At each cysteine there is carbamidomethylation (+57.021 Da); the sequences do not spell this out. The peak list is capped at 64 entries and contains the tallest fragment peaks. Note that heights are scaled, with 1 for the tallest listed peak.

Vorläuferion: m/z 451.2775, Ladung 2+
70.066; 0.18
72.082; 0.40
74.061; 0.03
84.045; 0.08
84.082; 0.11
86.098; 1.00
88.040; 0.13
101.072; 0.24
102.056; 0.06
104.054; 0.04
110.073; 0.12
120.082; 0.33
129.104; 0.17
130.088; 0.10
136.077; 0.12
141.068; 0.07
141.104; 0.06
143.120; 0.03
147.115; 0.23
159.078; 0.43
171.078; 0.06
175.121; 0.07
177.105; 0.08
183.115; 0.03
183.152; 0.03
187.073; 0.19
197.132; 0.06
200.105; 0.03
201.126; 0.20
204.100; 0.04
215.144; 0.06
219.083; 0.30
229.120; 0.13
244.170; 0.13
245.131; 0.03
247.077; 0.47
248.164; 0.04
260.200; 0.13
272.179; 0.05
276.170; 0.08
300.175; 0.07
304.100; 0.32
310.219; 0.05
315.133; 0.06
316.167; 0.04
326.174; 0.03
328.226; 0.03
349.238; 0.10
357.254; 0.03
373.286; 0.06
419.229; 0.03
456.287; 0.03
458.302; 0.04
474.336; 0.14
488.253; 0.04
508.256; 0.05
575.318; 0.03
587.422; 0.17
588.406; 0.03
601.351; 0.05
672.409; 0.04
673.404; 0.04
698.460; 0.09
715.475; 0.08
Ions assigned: 147.12 y1; 260.20 y2; 373.29 y3; 474.34 y4; 587.42 y5; 715.48 y6; 187.07 b2; 315.13 b3; 129.10 y1-H2O; 130.09 y1-NH3; 698.46 y6-NH3; 349.24 y6-H2O++; 88.04 a1; 159.08 a2; 328.23 ITL internal; 456.29 QITL internal; 74.06 imm. T; 84.05 imm. Q-NH3; 84.08 imm. K-NH3; 86.10 imm. L/I; 101.07 imm. Q
Match: DAQITLLK [0.99]
Elemental formula: C40H72N10O13; Cleavages seen: 6 of 7; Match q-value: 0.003; Protein match: Sorting nexin-2 (SNX2, O60749); Species: Homo sapiens; Observed mass: 900.540 Da

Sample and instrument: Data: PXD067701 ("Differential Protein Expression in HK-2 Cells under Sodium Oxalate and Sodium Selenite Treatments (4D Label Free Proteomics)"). Sample species: Homo sapiens. Digest: trypsin. Fragmentation was carried out by HCD, with Q Exactive as the instrument.